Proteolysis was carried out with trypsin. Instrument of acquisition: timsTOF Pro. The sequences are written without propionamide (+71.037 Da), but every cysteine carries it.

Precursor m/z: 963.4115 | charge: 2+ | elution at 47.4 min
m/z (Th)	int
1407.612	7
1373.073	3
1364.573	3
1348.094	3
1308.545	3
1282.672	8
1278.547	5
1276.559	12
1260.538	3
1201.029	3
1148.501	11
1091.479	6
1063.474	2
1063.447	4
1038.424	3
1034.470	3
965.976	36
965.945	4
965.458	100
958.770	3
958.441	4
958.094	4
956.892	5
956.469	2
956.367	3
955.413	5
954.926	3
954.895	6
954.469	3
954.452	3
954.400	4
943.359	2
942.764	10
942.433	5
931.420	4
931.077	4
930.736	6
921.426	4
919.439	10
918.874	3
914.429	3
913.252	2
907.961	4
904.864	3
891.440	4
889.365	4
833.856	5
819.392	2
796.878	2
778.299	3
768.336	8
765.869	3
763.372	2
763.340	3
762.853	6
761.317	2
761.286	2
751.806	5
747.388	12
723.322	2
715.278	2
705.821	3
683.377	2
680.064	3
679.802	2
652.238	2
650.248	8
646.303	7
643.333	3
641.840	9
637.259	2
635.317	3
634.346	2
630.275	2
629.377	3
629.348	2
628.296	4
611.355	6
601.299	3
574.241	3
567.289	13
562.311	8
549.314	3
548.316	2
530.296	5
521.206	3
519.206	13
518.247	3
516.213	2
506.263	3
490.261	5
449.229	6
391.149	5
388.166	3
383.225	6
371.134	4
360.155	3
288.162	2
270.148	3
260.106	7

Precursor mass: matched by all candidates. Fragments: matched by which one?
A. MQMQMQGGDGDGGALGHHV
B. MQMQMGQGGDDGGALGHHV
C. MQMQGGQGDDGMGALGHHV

A

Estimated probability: 0.99
Interpreted peaks: b4 = 519.21, y8 = 747.39, y14 = 1276.56, y13 = 1148.50, y10 = 919.44, y5 = 562.31, b5 = 650.25, y16^2 = 768.34, y15 = 1407.61, b2 = 260.11, y4 = 449.23, prec-NH3^2 = 954.90, y12 = 1091.48, y17^2 = 833.86, b3 = 391.15, prec-H2O^2 = 954.40, y18-NH3^2 = 889.37, y11 = 1034.47, internal QMQ = 388.17, b6 = 778.30, b18^2 = 904.86, b6-NH3 = 761.29, y14-NH3^2 = 630.28